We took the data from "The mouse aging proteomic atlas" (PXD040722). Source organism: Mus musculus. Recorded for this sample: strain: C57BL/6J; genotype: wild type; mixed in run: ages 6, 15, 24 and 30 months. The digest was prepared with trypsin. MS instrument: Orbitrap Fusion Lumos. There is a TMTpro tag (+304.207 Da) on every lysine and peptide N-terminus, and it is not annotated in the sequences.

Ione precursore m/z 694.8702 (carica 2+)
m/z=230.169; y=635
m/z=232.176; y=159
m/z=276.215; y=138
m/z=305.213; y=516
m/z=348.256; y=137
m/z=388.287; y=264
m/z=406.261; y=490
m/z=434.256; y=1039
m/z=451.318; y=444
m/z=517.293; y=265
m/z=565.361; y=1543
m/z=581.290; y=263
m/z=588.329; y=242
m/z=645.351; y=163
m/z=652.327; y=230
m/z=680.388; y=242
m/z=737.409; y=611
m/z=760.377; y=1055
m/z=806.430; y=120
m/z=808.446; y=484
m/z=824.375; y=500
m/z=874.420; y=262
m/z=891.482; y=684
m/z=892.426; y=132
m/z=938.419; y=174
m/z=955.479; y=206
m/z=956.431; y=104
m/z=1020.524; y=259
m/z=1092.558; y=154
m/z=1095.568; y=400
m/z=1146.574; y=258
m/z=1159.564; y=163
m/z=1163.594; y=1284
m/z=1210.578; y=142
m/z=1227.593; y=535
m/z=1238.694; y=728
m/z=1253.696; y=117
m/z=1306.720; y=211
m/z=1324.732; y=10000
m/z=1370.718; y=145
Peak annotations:
451.318  y1 +K
565.361  y2 +N
680.388  y3 +D
737.409  y4 +G
808.446  y5 +A
955.479  y6 +M[+15.9949]
434.256  b1 +E
581.290  b2 +M[+15.9949]
652.327  b3 +A
824.375  b5 +GD
938.419  b6 +N
891.482  y6-CH4SO
517.293  b2-CH4SO
588.329  b3-CH4SO
645.351  b4-CH4SO
760.377  b5-CH4SO
874.420  b6-CH4SO
406.261  a1
305.213  tag ion
First choice: EM[+15.9949]AGDNK
Estimated confidence: 99%
Runners-up: none
Modified residues: oxidation on M2; Calculated mass: 1387.7263 Da; Explained intensity: 37%; Bond coverage: 6 of 6; Protein: Stress-70 protein, mitochondrial (Hspa9, P38647); Position in protein: 492-498; Neutral mass: 1387.726 Da